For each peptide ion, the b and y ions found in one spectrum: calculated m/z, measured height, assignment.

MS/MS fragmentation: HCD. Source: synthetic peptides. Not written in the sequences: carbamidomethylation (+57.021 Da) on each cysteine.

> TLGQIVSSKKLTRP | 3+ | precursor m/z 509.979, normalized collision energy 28
(215.139 12) b2
(272.160 1) b3
(458.782 2) y8^2
(486.303 1) y4
(508.317 6) y9^2
(564.859 8) y10^2
(628.882 4) b12^2
(657.399 100) y12^2
(713.941 4) y13^2
(916.557 1) y8

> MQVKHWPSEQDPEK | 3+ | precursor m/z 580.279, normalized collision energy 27
(147.113 25) y1
(260.106 33) b2
(359.175 12) b3
(373.208 100) y3
(405.708 12) b6^2
(465.214 38) y8^2
(488.235 4) y4
(558.254 8) y9^2
(562.271 4) b9^2
(624.329 12) b5
(626.783 17) y10^2
(683.814 96) b11^2
(690.831 12) y11^2
(740.365 33) y12^2
(796.862 12) b13^2
(804.394 17) y13^2
(810.408 29) b6
(832.368 17) y7
(929.421 54) y8

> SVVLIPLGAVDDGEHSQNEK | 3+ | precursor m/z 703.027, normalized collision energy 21
(187.108 8) b2
(286.176 11) b3
(399.260 18) b4
(512.344 11) b5
(693.300 3) y13^2
(798.368 100) y15^2
(854.910 17) y16^2
(911.453 14) y17^2
(960.987 13) y18^2

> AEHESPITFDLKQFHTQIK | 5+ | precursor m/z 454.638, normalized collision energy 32
(147.113 37) y1
(260.197 17) y2
(277.614 8) b5^2
(313.685 4) y5^2
(326.140 44) b6^2
(338.146 24) b3
(381.561 18) y9^3
(388.255 8) y3
(467.188 24) b4
(468.926 15) y11^3
(489.303 32) y4
(502.609 14) y12^3
(515.296 38) y8^2
(554.221 100) b5
(571.838 36) y9^2
(626.362 25) y5
(629.351 63) y10^2
(651.273 22) b6
(702.885 29) y11^2
(753.409 21) y12^2
(764.357 4) b7
(773.430 25) y6
(901.489 27) y7
(1029.584 3) y8

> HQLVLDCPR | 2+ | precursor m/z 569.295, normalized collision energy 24
(175.119 5) y1
(266.125 69) b2
(272.172 4) y2
(379.209 14) b3
(432.202 33) y3
(478.277 11) b4
(500.766 14) y8^2
(547.229 6) y4
(591.361 5) b5
(660.313 22) y5
(706.388 20) b6
(759.382 33) y6
(866.419 3) b7
(872.466 100) y7
(1000.524 37) y8

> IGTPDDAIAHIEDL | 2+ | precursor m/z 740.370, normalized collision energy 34
(132.102 23) y1
(171.113 100) b2
(247.129 28) y2
(272.160 32) b3
(376.171 7) y3
(484.240 14) b5
(489.255 7) y4
(604.793 35) y11^2
(626.314 49) y5
(655.317 3) y12^2
(670.304 1) b7
(674.823 7) b13^2
(697.352 36) y6
(810.436 11) y7
(881.473 9) y8
(991.484 7) b10
(996.500 14) y9
(1111.527 19) y10
(1208.579 31) y11
(1309.627 1) y12
(1348.638 3) b13
(1366.649 8) y13

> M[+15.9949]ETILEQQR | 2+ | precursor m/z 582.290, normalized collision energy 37
(175.119 24) y1
(277.085 56) b2
(303.178 12) y2
(378.133 24) b3
(431.236 39) y3
(491.217 2) b4
(560.279 57) y4
(673.363 100) y5
(786.447 53) y6
(887.495 55) y7
(1016.537 10) y8

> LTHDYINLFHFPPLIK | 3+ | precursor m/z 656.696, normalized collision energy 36
(147.113 39) y1
(187.144 11) y3^2
(215.139 5) b2
(260.197 20) y2
(352.198 8) b3
(373.281 3) y3
(426.261 9) y7^2
(429.211 2) b7^2
(467.225 15) b4
(470.334 19) y4
(485.753 2) b8^2
(499.795 1) y8^2
(567.386 100) y5
(627.817 21) b10^2
(630.288 17) b5
(669.900 2) y11^2
(701.351 20) b11^2
(714.455 24) y6
(743.372 11) b6
(749.878 6) b12^2
(808.945 4) y13^2
(851.514 12) y7
(857.415 22) b7
(970.499 17) b8
(998.582 5) y8
(1111.666 2) y9
(1117.568 13) b9
(1225.709 4) y10
(1254.627 4) b10
(1401.695 4) b11

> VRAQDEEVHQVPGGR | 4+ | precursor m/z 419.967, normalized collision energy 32
(175.119 8) y1
(193.611 21) y4^2
(228.140 3) b4^2
(232.140 3) y2
(256.177 11) b2
(285.653 2) b5^2
(289.162 30) y3
(327.214 6) b3
(375.704 21) y7^2
(386.215 100) y4
(425.238 6) y8^2
(455.272 12) b4
(485.283 19) y5
(489.759 4) y9^2
(526.597 2) y14^3
(532.760 14) b9^2
(554.281 6) y10^2
(570.299 24) b5
(596.789 12) b10^2
(611.794 3) y11^2
(613.342 26) y6
(699.342 5) b6
(750.401 10) y7
(828.385 8) b7
(927.453 11) b8
(1064.512 2) b9

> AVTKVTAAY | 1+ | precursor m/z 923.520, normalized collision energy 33
(171.113 17) b2
(253.118 5) y2
(272.160 29) b3
(400.255 37) b4
(499.324 100) b5
(600.372 30) b6
(652.366 13) y6
(671.409 34) b7
(742.446 25) b8
(753.414 9) y7

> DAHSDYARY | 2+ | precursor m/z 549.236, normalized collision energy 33
(182.081 6) y1
(187.071 2) b2
(324.130 30) b3
(338.182 2) y2
(409.219 8) y3
(411.162 6) b4
(456.204 80) y7^2
(458.699 8) b8^2
(491.723 10) y8^2
(526.189 5) b5
(572.283 31) y4
(687.310 24) y5
(689.253 3) b6
(760.290 1) b7
(774.342 100) y6
(911.401 9) y7

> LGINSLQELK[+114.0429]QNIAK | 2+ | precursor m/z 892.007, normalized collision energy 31
(147.113 25) y1
(171.113 13) b2
(218.150 53) y2
(284.197 17) b3
(331.234 15) y3
(398.240 21) b4
(445.277 35) y4
(485.272 37) b5
(573.336 57) y5
(598.356 19) b6
(649.875 9) y10^2
(693.391 18) y11^2
(726.414 13) b7
(750.412 33) y12^2
(815.473 79) y6
(835.465 21) y14^2
(855.457 23) b8
(928.557 52) y7
(968.541 15) b9
(1057.600 78) y8
(1185.659 100) y9
(1210.679 8) b10
(1298.743 31) y10
(1385.775 32) y11
(1499.818 9) y12

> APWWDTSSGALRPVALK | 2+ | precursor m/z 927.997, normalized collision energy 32
(147.113 14) y1
(169.097 50) b2
(260.197 12) y2
(331.234 11) y3
(355.176 67) b3
(527.355 22) y5
(541.256 14) b4
(600.359 6) y12^2
(656.283 19) b5
(657.872 3) y13^2
(664.823 2) b12^2
(683.456 14) y6
(750.912 27) y14^2
(757.330 4) b6
(762.883 9) b14^2
(796.540 15) y7
(798.402 9) b15^2
(843.952 30) y15^2
(854.944 9) b16^2
(867.577 8) y8
(892.478 49) y16^2
(924.599 35) y9
(1011.631 37) y10
(1059.453 2) b10
(1098.663 49) y11
(1199.711 70) y12
(1314.738 100) y13
(1328.638 12) b12
(1500.817 72) y14
(1524.759 4) b14
(1595.797 4) b15
(1686.896 30) y15
(1708.881 3) b16

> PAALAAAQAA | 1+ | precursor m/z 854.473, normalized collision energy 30
(169.097 28) b2
(240.134 12) b3
(353.218 78) b4
(360.188 6) y4
(424.255 100) b5
(495.293 74) b6
(566.330 10) b7
(694.388 55) b8
(765.425 20) b9